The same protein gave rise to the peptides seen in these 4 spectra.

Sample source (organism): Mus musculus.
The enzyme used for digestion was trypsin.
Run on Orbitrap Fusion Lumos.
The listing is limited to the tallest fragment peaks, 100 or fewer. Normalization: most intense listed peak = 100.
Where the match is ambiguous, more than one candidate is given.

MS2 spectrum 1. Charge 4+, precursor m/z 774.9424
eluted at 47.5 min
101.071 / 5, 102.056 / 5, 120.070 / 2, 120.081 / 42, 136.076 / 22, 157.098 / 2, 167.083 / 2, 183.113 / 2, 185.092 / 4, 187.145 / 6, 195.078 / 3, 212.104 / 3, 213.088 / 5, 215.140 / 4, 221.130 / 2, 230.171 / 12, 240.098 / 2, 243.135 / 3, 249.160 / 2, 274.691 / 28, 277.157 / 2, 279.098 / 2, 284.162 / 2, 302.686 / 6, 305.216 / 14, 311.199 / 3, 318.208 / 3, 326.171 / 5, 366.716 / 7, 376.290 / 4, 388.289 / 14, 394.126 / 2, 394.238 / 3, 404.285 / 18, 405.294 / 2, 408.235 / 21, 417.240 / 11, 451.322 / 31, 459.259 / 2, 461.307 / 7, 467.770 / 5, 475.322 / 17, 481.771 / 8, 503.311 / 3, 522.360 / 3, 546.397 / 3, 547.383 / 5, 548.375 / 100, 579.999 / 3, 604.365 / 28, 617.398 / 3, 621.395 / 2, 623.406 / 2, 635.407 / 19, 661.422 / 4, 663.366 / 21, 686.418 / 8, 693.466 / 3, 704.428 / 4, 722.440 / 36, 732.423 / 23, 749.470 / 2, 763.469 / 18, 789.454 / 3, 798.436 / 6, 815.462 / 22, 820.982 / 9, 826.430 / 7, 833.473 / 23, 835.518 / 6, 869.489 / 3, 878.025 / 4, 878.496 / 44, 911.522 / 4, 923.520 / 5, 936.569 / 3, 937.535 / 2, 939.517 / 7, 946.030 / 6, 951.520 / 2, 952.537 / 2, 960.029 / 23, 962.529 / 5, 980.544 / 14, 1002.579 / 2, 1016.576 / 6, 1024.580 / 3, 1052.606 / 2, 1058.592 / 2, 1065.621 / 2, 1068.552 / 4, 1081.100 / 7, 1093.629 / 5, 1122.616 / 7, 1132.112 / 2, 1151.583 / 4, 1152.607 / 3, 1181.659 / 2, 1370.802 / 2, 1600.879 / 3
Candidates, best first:
  (tmtpro)-VAEQTFIK(tmtpro)DDYLETLSSPK(tmtpro) (prob. 99%)
Fragment annotation: imm(Q) 101.07; imm(E) 102.06; imm(F) 120.08; imm(Y) 136.08; internal-SP-CO 157.10; internal-SP-H2O 167.08; internal-SP 185.09; internal-TL-CO 187.15; internal-TL 215.14; internal-LE 243.14; internal-YL-CO 249.16; y2++ 274.69; internal-YL 277.16; internal-DY 279.10; whole tag 305.22; y3++ 318.21; a1 376.29; internal-DDY 394.13; b1 404.29; y1 451.32; b2 475.32; internal-IK(tmtpro) 546.40; y2 548.38; b3 604.37; y3-H2O 617.40; y3 635.41; internal-IK(tmtpro)D 661.42; internal-K(tmtpro)DD 663.37; internal-FIK(tmtpro) 693.47; y4-H2O 704.43; y4 722.44; b4 732.42; b8++ 763.47; b5-H2O 815.46; b9++ 820.98; internal-K(tmtpro)DDY 826.43; b5 833.47; y5 835.52; b10-H2O++ 869.49; b10++ 878.50; y6 936.57; b11-NH3++ 951.52; b11++ 960.03; b6-H2O 962.53; b6 980.54; b12++ 1016.58; y7 1065.62; b13++ 1081.10; b7 1093.63; b14-H2O++ 1122.62

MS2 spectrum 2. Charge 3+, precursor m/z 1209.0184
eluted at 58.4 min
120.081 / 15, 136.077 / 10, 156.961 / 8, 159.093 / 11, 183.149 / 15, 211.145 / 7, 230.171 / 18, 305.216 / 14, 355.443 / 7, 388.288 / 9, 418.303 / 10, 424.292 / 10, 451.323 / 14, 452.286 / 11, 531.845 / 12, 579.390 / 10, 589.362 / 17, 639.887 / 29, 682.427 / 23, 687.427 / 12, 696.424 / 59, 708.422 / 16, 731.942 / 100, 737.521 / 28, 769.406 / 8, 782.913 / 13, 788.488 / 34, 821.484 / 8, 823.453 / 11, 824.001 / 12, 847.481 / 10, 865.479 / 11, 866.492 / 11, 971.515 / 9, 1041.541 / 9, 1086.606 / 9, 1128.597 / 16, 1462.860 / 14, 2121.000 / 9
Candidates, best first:
  (tmtpro)-K(tmtpro)PLDDTLALAPLFGPPLESAFDEQK(tmtpro) (prob. 99%)
Fragment annotation: imm(F) 120.08; internal-PL-CO 183.15; internal-PL 211.15; whole tag 305.22; y1 451.32; b4++ 531.85; b5++ 589.36; b6++ 639.89; b7-H2O++ 687.43; b7++ 696.42; y3 708.42; b8++ 731.94; b1 737.52; y11++ 782.91; b9++ 788.49; y4 823.45; b10++ 824.00; y6 1041.54; y7 1128.60; b8 1462.86

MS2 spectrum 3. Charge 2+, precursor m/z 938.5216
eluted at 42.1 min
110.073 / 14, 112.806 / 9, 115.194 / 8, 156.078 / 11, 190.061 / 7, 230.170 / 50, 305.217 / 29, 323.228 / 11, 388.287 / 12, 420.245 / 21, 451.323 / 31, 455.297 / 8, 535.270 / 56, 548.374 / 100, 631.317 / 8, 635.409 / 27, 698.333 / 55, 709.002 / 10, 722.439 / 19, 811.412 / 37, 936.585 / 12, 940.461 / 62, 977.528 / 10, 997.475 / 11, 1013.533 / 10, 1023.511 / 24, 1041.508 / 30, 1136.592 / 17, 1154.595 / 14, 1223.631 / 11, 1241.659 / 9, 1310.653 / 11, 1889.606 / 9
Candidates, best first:
  (tmtpro)-DDYLETLSSPK(tmtpro) (prob. 99%)
Fragment annotation: whole tag 305.22; b1 420.25; y1 451.32; b2 535.27; y2 548.37; y3 635.41; b3 698.33; y4 722.44; b4 811.41; b5 940.46; b6 1041.51; b7-H2O 1136.59; b7 1154.60; b9-H2O 1310.65

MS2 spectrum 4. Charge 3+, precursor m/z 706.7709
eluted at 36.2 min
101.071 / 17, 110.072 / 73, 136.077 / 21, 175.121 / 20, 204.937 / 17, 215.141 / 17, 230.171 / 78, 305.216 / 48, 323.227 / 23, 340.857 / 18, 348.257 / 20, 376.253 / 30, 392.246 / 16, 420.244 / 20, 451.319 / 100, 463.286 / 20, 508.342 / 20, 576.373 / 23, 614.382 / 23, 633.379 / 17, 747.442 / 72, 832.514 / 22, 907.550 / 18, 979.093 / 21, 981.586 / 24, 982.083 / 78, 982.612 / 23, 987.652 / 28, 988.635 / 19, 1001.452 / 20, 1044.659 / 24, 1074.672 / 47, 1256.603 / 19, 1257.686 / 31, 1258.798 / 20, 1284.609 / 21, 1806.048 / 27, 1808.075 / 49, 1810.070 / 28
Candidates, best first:
  (tmtpro)-ASIGNIALSPSPVRK(tmtpro) (prob. 99%)
Fragment annotation: whole tag 305.22; a1 348.26; b1 376.25; y1 451.32; b2 463.29; b3 576.37; b4 633.38; b5 747.44; y6 987.65; b8 1044.66; y7 1074.67; y9 1258.80

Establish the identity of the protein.
SH3-containing GRB2-like protein 3-interacting protein 1 (Sgip1, Q8VD37).

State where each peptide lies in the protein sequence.
ASIGNIALSPSPVRK (141-155), KPLDDTLALAPLFGPPLESAFDEQK (189-213), VAEQTFIKDDYLETLSSPK (382-400), DDYLETLSSPK (390-400).

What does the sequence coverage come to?
59 of 806 residues (7%).